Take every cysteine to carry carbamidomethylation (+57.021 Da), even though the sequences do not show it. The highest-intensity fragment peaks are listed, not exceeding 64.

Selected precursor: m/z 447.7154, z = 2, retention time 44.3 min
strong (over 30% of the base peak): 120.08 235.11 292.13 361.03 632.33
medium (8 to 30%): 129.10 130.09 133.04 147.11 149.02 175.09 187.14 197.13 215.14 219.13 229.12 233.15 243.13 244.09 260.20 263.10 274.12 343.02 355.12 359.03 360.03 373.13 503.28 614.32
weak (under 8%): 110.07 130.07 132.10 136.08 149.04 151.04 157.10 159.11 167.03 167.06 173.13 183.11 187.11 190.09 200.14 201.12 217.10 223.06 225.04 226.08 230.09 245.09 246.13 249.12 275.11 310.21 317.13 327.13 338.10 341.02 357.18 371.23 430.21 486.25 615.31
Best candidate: DFENEIK, 95%
PTMs: none | Molecular formula: C39H59N9O15 | Bonds covered: 4 of 6 | Measured neutral mass: 893.416 Da | Residues whose order the peaks leave open: D1-F2, N4-E5
Ions assigned: 147.11 y1, 260.20 y2, 503.28 y4, 632.33 y5, 263.10 b2, 129.10 y1-H2O, 130.09 y1-NH3, 371.23 y3-H2O, 486.25 y4-NH3, 614.32 y5-H2O, 245.09 b2-H2O, 235.11 a2, 355.12 internal ENE-H2O, 357.18 internal NEI, 373.13 internal ENE, 120.08 immonium F

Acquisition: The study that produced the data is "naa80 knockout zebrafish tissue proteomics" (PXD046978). Organism(s): Danio rerio. Recorded for this sample: material: gut; genotype: wild type. Enzyme: trypsin. Mass spectrometer Orbitrap Exploris 480, fragmentation HCD.